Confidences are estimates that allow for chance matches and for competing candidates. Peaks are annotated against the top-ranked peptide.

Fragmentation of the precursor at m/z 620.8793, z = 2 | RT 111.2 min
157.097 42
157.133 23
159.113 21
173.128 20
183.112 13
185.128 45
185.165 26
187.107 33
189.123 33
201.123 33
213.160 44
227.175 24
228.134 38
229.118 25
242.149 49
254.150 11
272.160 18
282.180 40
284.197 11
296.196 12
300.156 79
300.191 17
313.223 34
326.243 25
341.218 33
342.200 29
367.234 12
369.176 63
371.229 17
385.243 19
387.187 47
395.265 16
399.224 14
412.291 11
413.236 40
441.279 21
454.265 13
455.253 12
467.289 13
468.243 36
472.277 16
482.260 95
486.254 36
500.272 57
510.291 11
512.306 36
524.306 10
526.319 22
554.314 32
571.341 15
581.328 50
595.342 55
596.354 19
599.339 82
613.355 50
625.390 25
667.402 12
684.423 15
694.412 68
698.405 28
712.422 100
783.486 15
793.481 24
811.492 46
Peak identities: 712.422 (b7), 599.339 (b6), 300.156 (int(LAD)), 694.412 (b7-H2O), 581.328 (b6-H2O), 242.149 (int(LAG)), 387.187 (int(SLAD)), 811.492 (b8), 413.236 (int(LADL)), 282.180 (b3-H2O), 228.134 (y3-H2O), 486.254 (b5), 468.243 (b5-H2O), 187.107 (b2), 341.218 (int(VLAG)), 189.123 (y2), 342.200 (int(DLI)), 326.243 (int(LIV)), 793.481 (b8-H2O), 159.113 (a2), 272.160 (int(SLA)), 371.229 (b4), 300.191 (b3), 571.341 (a6), 684.423 (a7), 254.150 (int(SLA-H2O)), 284.197 (int(VLA))
Hits:
1) VSLADLIVLAGVA, probability 99%
Modified residues: none | Elemental formula: C57H101N13O17 | Calculated monoisotopic mass: 1239.7438 Da | Precursor error: +0.2 ppm | Intensity explained: 50% | Bond coverage: 8 of 12 | Precursor neutral mass: 1239.744 Da | Termini: one end was not made by the enzyme

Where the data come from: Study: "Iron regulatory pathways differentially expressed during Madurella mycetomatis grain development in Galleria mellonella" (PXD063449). Source organism: Madurella mycetomatis. Experimental condition: strain: MM55; material: mycelia; treatment: iron limitation; time: 7 days; medium: iron-deplete yeast nitrogen base with glucose and glutamine, pH 6.5; extract: SDS lysate, FASP tryptic digest. Cleavage enzyme: trypsin. These are HCD spectra acquired on Q Exactive.